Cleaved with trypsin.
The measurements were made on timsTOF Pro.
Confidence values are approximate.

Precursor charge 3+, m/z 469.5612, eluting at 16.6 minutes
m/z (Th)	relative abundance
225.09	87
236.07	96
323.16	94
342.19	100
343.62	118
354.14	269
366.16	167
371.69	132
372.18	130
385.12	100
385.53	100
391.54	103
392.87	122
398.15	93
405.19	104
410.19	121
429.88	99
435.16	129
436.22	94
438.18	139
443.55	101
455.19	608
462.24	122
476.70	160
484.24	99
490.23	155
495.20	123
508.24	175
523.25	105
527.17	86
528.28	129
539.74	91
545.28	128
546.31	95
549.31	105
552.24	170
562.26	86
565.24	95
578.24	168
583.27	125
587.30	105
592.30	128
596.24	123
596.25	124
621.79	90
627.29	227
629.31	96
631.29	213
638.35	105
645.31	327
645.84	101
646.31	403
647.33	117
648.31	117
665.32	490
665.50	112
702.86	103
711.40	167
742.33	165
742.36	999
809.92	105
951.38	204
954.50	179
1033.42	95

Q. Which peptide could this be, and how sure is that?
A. TDHTPIPHMETK - high, 99%

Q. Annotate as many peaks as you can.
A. 508.24: y4, 645.31: y5, 323.16: y5^2+, 742.36: y6, 371.69: y6^2+, 354.14: b3, 455.19: b4, 552.24: b5, 665.32: b6, 490.23: y4-18, 627.29: y5-18, 587.30: y10-17^2+, 621.79: b11-18^2+, 366.16: internal PHM, 495.20: internal PHME, 596.25: internal PHMET